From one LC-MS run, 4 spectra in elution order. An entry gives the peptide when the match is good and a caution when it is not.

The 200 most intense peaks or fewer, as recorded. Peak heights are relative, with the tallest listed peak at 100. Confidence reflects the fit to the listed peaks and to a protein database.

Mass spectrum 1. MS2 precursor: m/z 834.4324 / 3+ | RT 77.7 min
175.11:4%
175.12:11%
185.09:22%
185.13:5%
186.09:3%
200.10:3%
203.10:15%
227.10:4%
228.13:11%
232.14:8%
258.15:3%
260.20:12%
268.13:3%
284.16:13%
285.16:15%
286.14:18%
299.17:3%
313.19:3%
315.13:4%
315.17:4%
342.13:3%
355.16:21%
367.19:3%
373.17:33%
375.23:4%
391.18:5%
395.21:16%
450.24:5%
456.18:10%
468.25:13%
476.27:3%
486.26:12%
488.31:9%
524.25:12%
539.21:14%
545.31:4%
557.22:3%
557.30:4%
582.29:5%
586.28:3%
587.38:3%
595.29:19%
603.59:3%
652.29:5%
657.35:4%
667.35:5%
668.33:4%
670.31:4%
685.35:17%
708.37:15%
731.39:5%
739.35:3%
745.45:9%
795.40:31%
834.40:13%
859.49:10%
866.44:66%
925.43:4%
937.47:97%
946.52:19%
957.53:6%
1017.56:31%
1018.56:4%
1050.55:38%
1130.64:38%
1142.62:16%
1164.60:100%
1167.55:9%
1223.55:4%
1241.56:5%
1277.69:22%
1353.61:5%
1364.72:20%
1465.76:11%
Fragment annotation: 260.20 = y2, 375.23 = y3, 488.31 = y4, 587.38 = y5, 745.45 = y7, 859.49 = y8, 946.52 = y9, 1017.56 = y10, 1130.64 = y11, 185.13 = b2, 313.19 = b3, 586.28 = b6, 685.35 = b7, 667.35 = b7-H2O, 668.33 = b7-NH3, 657.35 = a7, 1018.56 = y10 13C
Suggested sequence: LAQDTGVPEEN[+0.9840]TIIASNGTVIDLK at M+2 [likely, 80%] or LAQDTGVPEENTIIASNGTVIDLK at M+3 [unlikely, 5%]

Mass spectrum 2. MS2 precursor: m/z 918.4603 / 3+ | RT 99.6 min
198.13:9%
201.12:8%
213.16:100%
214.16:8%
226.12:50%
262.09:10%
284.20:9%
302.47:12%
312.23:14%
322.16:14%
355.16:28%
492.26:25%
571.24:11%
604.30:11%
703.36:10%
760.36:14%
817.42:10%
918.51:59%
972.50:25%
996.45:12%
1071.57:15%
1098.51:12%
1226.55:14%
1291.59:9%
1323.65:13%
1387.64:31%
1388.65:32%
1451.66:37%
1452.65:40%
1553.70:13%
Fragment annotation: 322.16 = y2, 213.16 = b2, 312.23 = b3, 703.36 = b6, 972.50 = b9, 1071.57 = b10, 284.20 = int AVL, 355.16 = int PQE, 571.24 = int PQETD, 214.16 = b2 13C
Suggested sequence: VLVFDEPTAVLTPQETDELMSIM[+15.9949]R at M+3 [possible, 55%] or VLVFDEPTAVLTPQETDELM[+15.9949]SIMR at M+3 [unlikely, 30%] or VLVFDEPTAVLTPQ[+0.9840]ETDELMSIM[+15.9949]R at M+2 [unlikely, 5%]

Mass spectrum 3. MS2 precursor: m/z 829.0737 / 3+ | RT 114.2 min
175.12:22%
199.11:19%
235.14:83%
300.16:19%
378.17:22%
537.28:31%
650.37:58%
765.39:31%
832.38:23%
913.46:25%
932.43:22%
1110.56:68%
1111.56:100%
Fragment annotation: 175.12 = y1, 537.28 = y4, 650.37 = y5, 765.39 = y6, 1110.56 = y9, 378.17 = b3, 235.14 = a2, 199.11 = int PT, 1111.56 = y9 13C
Suggested sequence: VYDNPWGVLTNNPTFDIQSFR at M+2 [likely, 75%] or VYDN[+0.9840]PWGVLTNNPTFDIQSFR at M+1 [unlikely, 10%]

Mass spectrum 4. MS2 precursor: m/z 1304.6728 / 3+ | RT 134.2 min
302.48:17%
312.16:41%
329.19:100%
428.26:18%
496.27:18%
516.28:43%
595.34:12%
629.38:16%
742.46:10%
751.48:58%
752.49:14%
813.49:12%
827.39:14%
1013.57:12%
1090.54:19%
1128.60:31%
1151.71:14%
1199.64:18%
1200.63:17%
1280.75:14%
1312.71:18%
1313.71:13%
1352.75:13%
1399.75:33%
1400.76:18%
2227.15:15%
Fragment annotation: 516.28 = y5, 629.38 = y6, 742.46 = y7, 813.49 = y8, 1013.57 = y10, 1128.60 = y11, 1199.64 = y12, 1312.71 = y13, 1399.75 = y14, 1090.54 = b10, 312.16 = int PVD, 496.27 = int PVDIA, 595.34 = int PVDIAV, 1200.63 = y12 13C, 1313.71 = y13 13C, 1400.76 = y14 13C
Suggested sequence: FVEGGSVWEVPVDIAVPSATQNEVSLADAEALIANGVR at M+2 [likely, 80%] or FVEGGSVWEVPVDIAVPSATQN[+0.9840]EVSLADAEALIANGVR at M+1 [unlikely, 10%]

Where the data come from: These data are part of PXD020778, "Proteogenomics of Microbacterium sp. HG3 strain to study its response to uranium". Species sampled: Microbacterium sp. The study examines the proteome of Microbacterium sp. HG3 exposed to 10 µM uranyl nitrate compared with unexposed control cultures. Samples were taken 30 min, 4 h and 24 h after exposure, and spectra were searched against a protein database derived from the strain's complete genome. Sample details: strain: HG3. The proteins had been digested by trypsin. Mass spectrometer used: Q Exactive HF.